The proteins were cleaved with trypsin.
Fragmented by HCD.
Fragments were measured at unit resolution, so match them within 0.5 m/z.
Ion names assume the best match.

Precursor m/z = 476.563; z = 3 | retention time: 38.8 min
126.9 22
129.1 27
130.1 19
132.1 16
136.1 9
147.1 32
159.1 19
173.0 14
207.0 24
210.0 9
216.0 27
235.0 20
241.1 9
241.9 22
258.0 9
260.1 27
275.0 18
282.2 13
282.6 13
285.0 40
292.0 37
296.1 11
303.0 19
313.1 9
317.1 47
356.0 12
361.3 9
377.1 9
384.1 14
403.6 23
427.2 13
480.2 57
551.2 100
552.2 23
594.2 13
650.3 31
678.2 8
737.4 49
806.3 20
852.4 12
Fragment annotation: 147.1 -> y1 +K; 303.0 -> y2 +R; 594.2 -> y4 +QY; 806.3 -> y6 +PD; 403.6 -> y6^2; 275.0 -> b2 +(+57.02)-GC(+57.02); 129.1 -> y1-H2O; 136.1 -> Imm-Y
Top candidate: (+57.02)-GC(+57.02)SFLPDQYRK
Est. probability: 0.35
Neutral mass: 1426.667 Da